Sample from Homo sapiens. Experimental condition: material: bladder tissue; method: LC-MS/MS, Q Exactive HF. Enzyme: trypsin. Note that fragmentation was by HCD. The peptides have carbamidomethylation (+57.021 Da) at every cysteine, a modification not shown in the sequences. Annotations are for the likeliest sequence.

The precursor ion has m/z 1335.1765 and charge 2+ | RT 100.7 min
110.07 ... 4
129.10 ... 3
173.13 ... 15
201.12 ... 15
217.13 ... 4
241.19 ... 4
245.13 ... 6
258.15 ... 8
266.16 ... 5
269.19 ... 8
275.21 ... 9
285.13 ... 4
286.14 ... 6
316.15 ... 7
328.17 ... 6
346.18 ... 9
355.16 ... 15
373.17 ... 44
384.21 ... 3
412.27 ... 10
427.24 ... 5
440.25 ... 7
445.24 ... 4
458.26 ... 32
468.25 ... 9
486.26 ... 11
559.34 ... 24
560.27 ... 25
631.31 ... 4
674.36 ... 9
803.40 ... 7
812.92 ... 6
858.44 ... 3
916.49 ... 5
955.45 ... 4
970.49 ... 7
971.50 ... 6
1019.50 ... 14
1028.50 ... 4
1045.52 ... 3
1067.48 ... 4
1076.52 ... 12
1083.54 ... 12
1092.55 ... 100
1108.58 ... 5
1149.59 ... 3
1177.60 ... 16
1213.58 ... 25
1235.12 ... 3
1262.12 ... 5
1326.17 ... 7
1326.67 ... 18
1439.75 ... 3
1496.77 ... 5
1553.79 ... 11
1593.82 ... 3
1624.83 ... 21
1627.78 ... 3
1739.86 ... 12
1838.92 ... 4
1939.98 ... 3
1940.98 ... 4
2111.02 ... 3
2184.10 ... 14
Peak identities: y2 at 275.21, y3 at 412.27, y4 at 559.34, y5 at 674.36, y6 at 803.40, y7 at 916.49, y8 at 1076.52, y9 at 1213.58, y10 at 1326.67, y11 at 1439.75, y12 at 1496.77, y13 at 1553.79, y14 at 1624.83, y14²⁺ at 812.92, y15 at 1739.86, y16 at 1838.92, y17 at 1939.98, y17²⁺ at 970.49, y19 at 2184.10, y19²⁺ at 1092.55, y21²⁺ at 1177.60, y22²⁺ at 1235.12, b2 at 201.12, b3 at 316.15, b4 at 373.17, b5 at 486.26, b10 at 1045.52, b16 at 1593.82, b20 at 2111.02, b23²⁺ at 1262.12, y1-H2O at 129.10, y19-H2O²⁺ at 1083.54, b4-H2O at 355.16, b5-H2O at 468.25, a2 at 173.13, a5 at 458.26, precursor-H2O²⁺ at 1326.17, internal-PF-CO at 217.13, internal-PF at 245.13, internal-HK at 266.16, internal-FH at 285.13, internal-LDG at 286.14, internal-PFT-H2O at 328.17, internal-PFT at 346.18, internal-PFTV at 445.24, internal-PFTVD at 560.27, internal-PFTVDA at 631.31, Imm-H at 110.07, y17 iso1 at 1940.98
Peptide: SLDGIPFTVDAGGLIHCIEDFHKK
Match confidence: near certain
Modifications: only the fixed ones
Molecular formula: C120H185N31O36S
Theoretical neutral mass: 2668.3319 Da
Intensity explained: 88%
Cleavages seen: 21 of 23
Source protein: Lipoma-preferred partner (LPP, Q93052)
Taxon: Homo sapiens
Neutral mass: 2668.338 Da
Order not fixed by the main ion series: S1-L2, P6-F7